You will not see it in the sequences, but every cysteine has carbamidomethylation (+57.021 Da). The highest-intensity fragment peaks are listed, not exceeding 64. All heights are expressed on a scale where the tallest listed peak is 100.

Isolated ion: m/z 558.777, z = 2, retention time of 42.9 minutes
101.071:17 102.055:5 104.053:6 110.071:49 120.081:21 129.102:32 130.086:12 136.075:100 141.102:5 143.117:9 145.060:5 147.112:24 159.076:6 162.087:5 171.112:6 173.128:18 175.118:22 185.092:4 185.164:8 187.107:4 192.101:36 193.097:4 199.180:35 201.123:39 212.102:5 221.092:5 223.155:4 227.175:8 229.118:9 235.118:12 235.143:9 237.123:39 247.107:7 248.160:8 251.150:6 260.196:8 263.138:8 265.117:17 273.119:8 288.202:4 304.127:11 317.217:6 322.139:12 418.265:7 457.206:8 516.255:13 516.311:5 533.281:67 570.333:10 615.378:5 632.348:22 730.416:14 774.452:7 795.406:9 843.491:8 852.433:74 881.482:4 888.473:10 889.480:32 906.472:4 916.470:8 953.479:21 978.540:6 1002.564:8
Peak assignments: Imm-Y = 136.08; y7 = 852.43; y4 = 533.28; a2 = 237.12; y5 = 632.35; y1 = 175.12; y8 = 953.48; Imm-F = 120.08; b2 = 265.12; y4-NH3 = 516.26; b3 = 322.14; b3-H2O = 304.13; internal-YV-CO = 235.14; y6 = 795.41; internal-YV = 263.14; b2-H2O = 247.11; internal-TG = 159.08; internal-GY = 221.09; internal-PN = 212.10; internal-GY-CO = 193.10
Leading candidate: YTGYVPNFR, probability 99%
PTMs: none
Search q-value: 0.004
Specificity: one end was not made by the enzyme

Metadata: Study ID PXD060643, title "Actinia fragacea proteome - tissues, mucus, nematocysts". Biological source: Actinia fragacea. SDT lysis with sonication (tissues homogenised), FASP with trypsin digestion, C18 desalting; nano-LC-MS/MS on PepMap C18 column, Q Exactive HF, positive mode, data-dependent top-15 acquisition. Sample conditions: material: nematocysts; extract: SDT buffer protein extract, trypsin digest. Digestion was done with trypsin. The experiment used Q Exactive HF as its mass spectrometer.